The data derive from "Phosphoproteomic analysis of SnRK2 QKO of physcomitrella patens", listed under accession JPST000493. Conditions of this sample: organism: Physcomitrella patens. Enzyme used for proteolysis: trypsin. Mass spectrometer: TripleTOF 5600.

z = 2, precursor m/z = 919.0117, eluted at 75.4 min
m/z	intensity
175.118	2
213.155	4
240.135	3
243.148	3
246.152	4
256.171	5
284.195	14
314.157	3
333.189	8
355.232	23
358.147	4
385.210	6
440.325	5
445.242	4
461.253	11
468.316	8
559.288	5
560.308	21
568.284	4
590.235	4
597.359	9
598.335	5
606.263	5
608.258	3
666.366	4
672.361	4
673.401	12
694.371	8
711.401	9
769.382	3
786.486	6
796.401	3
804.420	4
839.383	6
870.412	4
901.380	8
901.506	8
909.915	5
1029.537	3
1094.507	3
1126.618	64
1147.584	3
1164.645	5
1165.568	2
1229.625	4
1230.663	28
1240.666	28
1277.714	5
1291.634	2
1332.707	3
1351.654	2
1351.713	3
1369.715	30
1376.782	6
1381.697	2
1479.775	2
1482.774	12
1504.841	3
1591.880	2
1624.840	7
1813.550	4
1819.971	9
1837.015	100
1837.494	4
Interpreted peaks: 175.12 y1 +R | 246.15 y2 +A | 333.19 y3 +S | 461.25 y4 +Q | 560.31 y5 +V | 673.40 y6 +I | 786.49 y7 +I | 901.51 y8 +D | 1126.62 y10 +PQ | 1240.67 y11 +N | 1369.72 y12 +E | 1482.77 y13 +I | 1624.84 y15 +AA | 284.20 b3 +VIA | 355.23 b4 +A | 468.32 b5 +I | 597.36 b6 +E | 711.40 b7 +N | 1164.65 b11 | 1277.71 b12 +I | 1376.78 b13 +V | 1504.84 b14 +Q | 1591.88 b15 +S | 1351.71 y12-H2O | 804.42 y15-NH3^2+ | 694.37 b7-NH3 | 1147.58 b11-NH3 | 440.33 a5 | 1837.02 precursor | 385.21 int(AAIE)
Sequence: VIAAIENPQDIIVQSAR (99%)
Modifications: none
Calculated mass: 1836.0105 Da
Precursor mass error: -0.9 ppm
Share of listed intensity explained: 73%
Bonds covered: 14 of 16
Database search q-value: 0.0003
Measured neutral mass: 1836.009 Da